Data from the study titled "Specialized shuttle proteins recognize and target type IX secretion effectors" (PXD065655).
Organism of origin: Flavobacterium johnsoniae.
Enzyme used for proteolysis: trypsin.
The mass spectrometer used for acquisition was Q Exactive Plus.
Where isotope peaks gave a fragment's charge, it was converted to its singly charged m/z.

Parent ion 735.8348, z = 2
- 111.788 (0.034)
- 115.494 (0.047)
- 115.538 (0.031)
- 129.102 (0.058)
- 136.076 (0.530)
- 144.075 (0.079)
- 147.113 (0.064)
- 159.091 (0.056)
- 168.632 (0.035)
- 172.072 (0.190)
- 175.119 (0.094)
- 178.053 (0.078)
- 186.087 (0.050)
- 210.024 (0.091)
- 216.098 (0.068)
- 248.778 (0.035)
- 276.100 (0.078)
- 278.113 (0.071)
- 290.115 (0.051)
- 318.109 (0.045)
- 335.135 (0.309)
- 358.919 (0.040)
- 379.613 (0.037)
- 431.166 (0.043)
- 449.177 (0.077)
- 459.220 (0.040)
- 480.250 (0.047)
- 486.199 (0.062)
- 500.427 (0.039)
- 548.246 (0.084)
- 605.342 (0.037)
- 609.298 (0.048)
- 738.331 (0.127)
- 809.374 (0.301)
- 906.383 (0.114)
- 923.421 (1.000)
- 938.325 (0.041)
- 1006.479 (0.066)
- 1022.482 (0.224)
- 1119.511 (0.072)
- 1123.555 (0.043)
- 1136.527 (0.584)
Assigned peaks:
  136.076 immonium Y
  144.075 a(2)
  172.072 b(2)
  175.119 y(1)
  186.087 int(NA)
  278.113 int(YN)
  318.109 b(3)-NH3
  335.135 b(3)
  431.166 b(4)-H2O
  449.177 b(4)
  480.250 y(4)
  548.246 b(5)
  609.298 y(5)
  738.331 y(6)
  809.374 y(7)
  906.383 y(8)-NH3
  923.421 y(8)
  1022.482 y(9)
  1119.511 y(10)-NH3
  1136.527 y(10)
Sequences that fit:
- NGYNVNAEESAFR	secure, 99%
Intensity explained: 78%
Backbone bonds with an ion: 9 of 12
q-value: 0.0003
Residues the ladder does not order: N1-G2, S10-F12